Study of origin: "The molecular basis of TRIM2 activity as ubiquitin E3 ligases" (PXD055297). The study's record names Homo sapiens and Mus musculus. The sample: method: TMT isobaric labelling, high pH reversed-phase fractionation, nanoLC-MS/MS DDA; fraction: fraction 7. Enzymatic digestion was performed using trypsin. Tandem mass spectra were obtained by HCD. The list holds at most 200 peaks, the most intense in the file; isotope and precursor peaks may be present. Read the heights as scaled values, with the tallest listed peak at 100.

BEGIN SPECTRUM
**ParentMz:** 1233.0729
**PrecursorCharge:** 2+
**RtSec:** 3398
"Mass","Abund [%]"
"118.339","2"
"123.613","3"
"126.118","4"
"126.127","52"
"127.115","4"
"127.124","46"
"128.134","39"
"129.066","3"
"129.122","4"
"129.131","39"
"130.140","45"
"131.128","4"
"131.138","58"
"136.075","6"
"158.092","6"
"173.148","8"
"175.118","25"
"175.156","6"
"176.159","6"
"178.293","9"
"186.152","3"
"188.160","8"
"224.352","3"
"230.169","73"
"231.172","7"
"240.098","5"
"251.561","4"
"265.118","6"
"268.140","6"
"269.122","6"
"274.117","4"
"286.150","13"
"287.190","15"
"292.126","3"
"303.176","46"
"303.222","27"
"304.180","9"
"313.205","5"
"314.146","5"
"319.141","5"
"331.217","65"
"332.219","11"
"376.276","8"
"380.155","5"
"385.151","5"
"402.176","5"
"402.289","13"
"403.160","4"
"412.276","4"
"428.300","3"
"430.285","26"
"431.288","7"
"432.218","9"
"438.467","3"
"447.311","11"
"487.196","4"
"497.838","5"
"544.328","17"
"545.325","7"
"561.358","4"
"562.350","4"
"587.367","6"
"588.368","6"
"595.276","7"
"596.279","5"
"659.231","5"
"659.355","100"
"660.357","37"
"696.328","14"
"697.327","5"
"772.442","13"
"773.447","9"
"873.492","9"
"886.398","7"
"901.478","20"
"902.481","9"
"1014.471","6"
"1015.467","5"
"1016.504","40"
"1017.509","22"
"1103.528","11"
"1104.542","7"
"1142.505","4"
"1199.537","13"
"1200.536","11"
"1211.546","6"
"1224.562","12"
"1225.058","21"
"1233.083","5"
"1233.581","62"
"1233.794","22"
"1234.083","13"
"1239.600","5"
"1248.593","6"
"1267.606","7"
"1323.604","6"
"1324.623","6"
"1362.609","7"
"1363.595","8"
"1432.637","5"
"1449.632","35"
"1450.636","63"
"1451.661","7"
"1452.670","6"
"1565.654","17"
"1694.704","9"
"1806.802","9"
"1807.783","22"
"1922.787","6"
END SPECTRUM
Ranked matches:
#1 [+229.1629]-TVNDLEDSYGQQW[+3.9949]TYEQR - 90%
Modified residues: a TMT 6/10/11-plex tag on the N-terminus and oxidation to kynurenine on W13
Theoretical neutral mass: 2464.1346 Da
Mass error: -1.3 ppm
Explained intensity: 71%
Backbone bonds with an ion: 17 of 17
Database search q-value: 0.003
Matched peaks:
mz,ion
126.12,reporter
126.13,reporter
127.12,reporter
128.13,reporter
129.13,reporter
130.14,reporter
131.14,reporter
136.08,immonium Y
158.09,y1-NH3
175.12,y1
230.17,cleaved tag
231.17,cleaved tag isotope
265.12,internal TY
274.12,internal W[+3.9949]T-H2O
286.15,y2-NH3
292.13,internal W[+3.9949]T
303.18,y2
303.22,a1
304.18,y2 isotope
314.15,internal GQQ
319.14,internal QW[+3.9949]
331.22,b1
332.22,b1 isotope
402.29,a2
412.28,b2-H2O
430.29,b2
431.29,b2 isotope
432.22,y3
544.33,b3
595.28,y4
596.28,y4 isotope
659.36,b4
660.36,b4 isotope
696.33,y5
697.33,y5 isotope
772.44,b5
773.45,b5 isotope
886.40,y6
901.48,b6
902.48,b6 isotope
1014.47,y7
1015.47,y7 isotope
1016.50,b7
1017.51,b7 isotope
1103.53,b8
1142.51,y8
1199.54,y9
1200.54,y9 isotope
1224.56,precursor-NH3++
1225.06,precursor-NH3++ isotope
1248.59,b9-H2O
1323.60,b10
1362.61,y10
1449.63,y11
1451.66,b11
1452.67,b11 isotope
1806.80,y14